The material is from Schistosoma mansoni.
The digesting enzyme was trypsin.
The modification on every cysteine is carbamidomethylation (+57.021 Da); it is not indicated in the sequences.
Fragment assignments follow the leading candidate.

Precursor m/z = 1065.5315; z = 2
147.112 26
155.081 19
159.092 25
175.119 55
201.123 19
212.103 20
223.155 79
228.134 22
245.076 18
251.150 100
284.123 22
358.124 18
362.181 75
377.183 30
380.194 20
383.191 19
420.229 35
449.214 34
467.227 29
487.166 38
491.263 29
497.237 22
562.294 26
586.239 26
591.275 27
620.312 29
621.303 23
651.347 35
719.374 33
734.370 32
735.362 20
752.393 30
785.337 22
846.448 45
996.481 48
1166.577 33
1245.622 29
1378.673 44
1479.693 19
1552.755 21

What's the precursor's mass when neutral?
Take the m/z, subtract 1.00728, multiply what remains by 2, and you get 2129.048 Da.

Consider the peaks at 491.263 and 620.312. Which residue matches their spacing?
The difference is 129.049, which corresponds to glutamate (E), residue mass 129.043.

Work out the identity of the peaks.
mz,ion
147.11,y1
420.23,y3
491.26,y4
620.31,y5
719.37,y6
996.48,y8
1166.58,y10
1378.67,y12
1479.69,y13
251.15,b2
380.19,b3
467.23,b4
651.35,b6
752.39,b7
362.18,b3-H2O
449.21,b4-H2O
562.29,b5-H2O
734.37,b7-H2O
223.16,a2
201.12,SI internal
284.12,PDA internal
377.18,VNY internal
383.19,PDAV internal
497.24,PDAVN internal

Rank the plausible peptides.
  HLESIATPDAVNYVEACLK 99%

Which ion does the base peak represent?
m/z 251.150: b2, the first 2 residues (HL), charge 1+.

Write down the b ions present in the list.
b2, b3, b4, b6 and b7.

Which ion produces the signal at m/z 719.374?
That peak, m/z 719.374, is y6: the last 6 residues (VEACLK), charge 1+.

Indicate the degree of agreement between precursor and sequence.
m/z (calc) = 1065.5304; error = +1.0 ppm.